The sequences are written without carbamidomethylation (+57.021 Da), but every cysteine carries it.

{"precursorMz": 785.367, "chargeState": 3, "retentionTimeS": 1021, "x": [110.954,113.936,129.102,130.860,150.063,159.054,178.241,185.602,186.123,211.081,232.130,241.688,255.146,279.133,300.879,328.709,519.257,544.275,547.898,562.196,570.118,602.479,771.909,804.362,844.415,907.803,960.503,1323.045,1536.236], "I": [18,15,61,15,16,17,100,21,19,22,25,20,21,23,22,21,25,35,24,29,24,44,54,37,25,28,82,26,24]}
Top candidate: SGKDGVMEM(ox)NSIEPAKETTTNV
Certainty: 55%
Alternatives: nothing close
Peak annotations:
232.130,y2
255.146,b3-H2O
544.275,b6
804.362,b8
960.503,y9

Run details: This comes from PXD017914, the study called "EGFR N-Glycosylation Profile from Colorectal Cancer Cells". Biological source: Homo sapiens. Sample conditions: material: EGFR immunoprecipitate from colorectal cancer cells (in-gel digest); extract: EGFR immunoprecipitation, ~170 kDa gel band. The protease used was trypsin. Fragmentation was carried out by HCD, with Orbitrap Fusion as the instrument.